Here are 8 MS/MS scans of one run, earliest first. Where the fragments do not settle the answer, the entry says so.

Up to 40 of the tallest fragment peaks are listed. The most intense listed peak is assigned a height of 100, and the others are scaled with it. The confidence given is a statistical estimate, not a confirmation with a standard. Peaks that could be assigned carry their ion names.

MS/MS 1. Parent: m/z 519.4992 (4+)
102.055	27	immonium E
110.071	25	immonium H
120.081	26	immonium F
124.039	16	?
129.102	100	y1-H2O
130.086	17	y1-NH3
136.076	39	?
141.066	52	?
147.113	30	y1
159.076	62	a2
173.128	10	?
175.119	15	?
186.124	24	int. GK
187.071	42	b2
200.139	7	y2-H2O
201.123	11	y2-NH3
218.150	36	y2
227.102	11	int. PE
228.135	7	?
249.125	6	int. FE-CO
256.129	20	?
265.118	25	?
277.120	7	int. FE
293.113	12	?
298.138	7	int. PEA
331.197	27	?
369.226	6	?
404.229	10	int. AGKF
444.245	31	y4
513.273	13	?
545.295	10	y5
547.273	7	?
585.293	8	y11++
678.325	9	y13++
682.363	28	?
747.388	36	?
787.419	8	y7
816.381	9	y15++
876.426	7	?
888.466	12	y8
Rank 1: GEAGKFEAN(deam)GSHTEITPEAK selected as M+1
Match confidence: fairly confident, 90%

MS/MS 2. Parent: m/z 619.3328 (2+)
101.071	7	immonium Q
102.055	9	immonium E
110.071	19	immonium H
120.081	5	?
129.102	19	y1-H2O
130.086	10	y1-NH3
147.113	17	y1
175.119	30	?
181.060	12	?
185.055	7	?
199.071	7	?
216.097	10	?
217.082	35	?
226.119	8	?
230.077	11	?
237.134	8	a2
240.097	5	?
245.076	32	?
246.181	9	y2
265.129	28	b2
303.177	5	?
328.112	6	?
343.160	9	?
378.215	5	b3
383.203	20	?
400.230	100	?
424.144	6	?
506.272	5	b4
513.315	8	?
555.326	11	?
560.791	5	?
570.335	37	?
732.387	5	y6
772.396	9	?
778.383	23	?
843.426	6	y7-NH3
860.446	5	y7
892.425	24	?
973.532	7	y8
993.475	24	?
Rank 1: (fo)-VHLQTQQEVK
Match confidence: fairly confident, 90%

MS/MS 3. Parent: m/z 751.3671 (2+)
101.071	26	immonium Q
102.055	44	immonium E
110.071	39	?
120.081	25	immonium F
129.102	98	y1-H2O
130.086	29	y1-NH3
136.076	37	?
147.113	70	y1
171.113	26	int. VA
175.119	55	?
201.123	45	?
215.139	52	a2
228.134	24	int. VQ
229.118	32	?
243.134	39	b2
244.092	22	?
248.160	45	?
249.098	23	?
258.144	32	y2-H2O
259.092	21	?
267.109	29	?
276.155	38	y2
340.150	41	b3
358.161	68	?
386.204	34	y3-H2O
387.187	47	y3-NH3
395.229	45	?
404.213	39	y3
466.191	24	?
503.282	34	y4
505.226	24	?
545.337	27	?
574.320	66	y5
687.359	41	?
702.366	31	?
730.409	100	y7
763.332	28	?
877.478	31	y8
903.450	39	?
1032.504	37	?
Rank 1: IED(-h2o)GNNFGVAVQEK
Match confidence: leaning, 80%

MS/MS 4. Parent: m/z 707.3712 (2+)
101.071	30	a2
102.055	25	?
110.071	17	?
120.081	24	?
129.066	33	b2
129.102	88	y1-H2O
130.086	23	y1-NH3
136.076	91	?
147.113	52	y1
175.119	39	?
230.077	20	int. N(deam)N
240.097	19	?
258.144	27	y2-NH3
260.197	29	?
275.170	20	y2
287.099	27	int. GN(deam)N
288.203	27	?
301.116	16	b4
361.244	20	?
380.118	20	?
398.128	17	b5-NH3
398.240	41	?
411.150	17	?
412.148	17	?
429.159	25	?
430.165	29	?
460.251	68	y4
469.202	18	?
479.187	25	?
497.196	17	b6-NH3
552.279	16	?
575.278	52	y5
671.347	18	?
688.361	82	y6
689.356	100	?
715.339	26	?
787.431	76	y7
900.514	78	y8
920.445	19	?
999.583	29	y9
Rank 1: GAGN(deam)NVLVIDGQQK
Match confidence: fairly confident, 95%

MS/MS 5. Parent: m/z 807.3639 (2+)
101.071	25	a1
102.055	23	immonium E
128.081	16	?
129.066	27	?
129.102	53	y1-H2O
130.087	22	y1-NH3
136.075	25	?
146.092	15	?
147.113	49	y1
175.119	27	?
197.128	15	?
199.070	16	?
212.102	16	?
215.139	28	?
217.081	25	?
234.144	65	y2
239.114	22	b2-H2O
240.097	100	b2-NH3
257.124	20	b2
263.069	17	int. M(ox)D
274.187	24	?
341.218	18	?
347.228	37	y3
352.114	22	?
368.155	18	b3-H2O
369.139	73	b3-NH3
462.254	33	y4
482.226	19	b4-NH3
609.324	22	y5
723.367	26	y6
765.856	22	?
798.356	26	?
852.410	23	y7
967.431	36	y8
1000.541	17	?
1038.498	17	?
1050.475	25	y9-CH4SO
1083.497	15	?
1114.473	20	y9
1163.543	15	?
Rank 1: QQELM(ox)DENFDLSK selected as M+1
Match confidence: confident, 99%

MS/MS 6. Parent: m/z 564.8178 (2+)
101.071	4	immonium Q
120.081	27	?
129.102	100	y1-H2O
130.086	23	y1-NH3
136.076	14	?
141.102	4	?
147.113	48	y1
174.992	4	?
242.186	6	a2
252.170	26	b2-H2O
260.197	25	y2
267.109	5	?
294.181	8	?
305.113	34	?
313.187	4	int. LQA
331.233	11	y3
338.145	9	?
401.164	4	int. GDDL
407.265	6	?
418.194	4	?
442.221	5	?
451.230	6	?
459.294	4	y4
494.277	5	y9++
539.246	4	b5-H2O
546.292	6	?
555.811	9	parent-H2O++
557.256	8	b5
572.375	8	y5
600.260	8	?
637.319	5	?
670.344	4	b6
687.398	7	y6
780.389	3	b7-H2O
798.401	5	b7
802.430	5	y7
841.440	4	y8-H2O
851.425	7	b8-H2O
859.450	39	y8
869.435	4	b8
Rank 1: (fo)-LKGDDLQAIK
Match confidence: fairly confident, 90%

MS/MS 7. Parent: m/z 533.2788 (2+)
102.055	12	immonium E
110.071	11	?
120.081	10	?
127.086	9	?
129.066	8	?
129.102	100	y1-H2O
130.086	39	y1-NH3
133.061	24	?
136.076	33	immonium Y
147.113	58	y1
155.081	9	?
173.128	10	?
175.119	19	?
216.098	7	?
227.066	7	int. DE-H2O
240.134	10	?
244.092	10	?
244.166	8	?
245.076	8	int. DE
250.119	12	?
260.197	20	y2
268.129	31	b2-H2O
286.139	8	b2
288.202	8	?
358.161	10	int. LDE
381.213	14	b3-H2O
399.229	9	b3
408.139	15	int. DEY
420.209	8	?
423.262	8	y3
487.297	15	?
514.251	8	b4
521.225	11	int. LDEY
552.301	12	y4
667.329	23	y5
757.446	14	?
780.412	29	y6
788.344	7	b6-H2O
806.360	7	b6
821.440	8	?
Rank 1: (fo)-EKLDEYIK
Match confidence: fairly confident, 85%

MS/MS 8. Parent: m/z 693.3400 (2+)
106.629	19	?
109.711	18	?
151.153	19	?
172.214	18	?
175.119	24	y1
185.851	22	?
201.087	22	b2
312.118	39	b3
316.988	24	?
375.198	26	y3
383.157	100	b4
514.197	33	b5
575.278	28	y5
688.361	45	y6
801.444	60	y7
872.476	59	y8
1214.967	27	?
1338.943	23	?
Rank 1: EAE(-h2o)AMALLAEAER
Match confidence: leaning, 75%

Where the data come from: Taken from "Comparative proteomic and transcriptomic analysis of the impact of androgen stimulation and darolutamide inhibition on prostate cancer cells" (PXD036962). Source species: Homo sapiens. Sample details: strain: VCaP; material: prostate cancer cell line. Peptides were generated by digestion with trypsin. Fragmentation: HCD; instrument: Q Exactive Plus.